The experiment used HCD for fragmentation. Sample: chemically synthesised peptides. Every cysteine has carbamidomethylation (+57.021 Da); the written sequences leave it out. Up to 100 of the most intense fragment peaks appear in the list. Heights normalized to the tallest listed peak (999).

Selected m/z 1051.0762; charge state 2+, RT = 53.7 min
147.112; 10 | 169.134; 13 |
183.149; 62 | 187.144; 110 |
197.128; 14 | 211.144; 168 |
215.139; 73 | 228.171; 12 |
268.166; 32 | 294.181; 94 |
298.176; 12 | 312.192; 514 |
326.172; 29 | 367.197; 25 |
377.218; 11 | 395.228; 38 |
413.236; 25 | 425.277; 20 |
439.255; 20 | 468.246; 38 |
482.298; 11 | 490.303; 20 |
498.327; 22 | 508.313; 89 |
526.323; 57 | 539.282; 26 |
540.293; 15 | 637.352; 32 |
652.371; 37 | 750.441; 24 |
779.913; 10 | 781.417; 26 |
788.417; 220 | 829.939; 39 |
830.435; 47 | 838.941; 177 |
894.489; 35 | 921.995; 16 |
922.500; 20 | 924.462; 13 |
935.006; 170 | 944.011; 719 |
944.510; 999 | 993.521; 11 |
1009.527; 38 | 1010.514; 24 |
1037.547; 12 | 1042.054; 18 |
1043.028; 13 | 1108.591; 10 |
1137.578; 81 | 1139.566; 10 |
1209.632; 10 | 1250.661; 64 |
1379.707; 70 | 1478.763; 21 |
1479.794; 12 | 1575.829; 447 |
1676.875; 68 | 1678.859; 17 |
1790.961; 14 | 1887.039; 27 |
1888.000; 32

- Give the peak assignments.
  147.112 y1 | 183.149 int. IP-CO | 187.144 a2 | 197.128 b2-H2O | 211.144 int. IP | 215.139 b2 | 294.181 b3-H2O | 298.176 int. TPV | 312.192 b3 | 326.172 int. PVE | 367.197 y3 | 425.277 b4 | 439.255 int. PVEI | 468.246 y4 | 498.327 a5 | 508.313 b5-H2O | 526.323 b5 | 539.282 y5 | 637.352 int. PLTPVE | 652.371 y6 | 781.417 y7 | 788.417 y14++ | 829.939 y15-H2O++ | 830.435 y15-NH3++ | 838.941 y15++ | 894.489 y8 | 935.006 y17-H2O++ | 944.011 y17++ | 944.510 y17++ 13C | 1009.527 y9 | 1137.578 y10 | 1250.661 y11 | 1379.707 y12 | 1478.763 y13 | 1575.829 y14 | 1676.875 y15

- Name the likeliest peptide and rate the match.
  TIPLTPVEIQDLELATGYK 0.99

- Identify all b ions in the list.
  b2, b3, b4 and b5.